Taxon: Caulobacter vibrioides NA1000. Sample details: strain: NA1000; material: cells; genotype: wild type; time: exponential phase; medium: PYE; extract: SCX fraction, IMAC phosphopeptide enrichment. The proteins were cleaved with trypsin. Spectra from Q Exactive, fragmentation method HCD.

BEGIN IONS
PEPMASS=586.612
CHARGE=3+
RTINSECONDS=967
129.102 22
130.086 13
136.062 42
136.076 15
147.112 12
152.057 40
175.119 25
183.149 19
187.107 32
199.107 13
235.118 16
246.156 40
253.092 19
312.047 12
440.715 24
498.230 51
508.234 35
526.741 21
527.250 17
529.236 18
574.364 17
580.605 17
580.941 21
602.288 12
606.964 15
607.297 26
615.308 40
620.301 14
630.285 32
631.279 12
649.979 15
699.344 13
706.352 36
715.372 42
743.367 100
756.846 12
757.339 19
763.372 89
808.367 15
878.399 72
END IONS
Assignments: y1 (175.12); y2 (246.16); y6 (706.35); y7 (763.37); y8 (878.40); y9(2+) (508.23); b5 (529.24); b6 (630.29); b7 (743.37); b8(2+) (440.72); b9(2+) (498.23); b10(2+) (526.74); b14(2+) (756.85); a6 (602.29); a7 (715.37); prec-H2O(3+) (580.61); prec-NH3(3+) (580.94); HD internal (253.09); imm(Y) (136.08)
Peptide matches:
* (fo)-SRGAETLHDGPYAEAR	favoured, 70%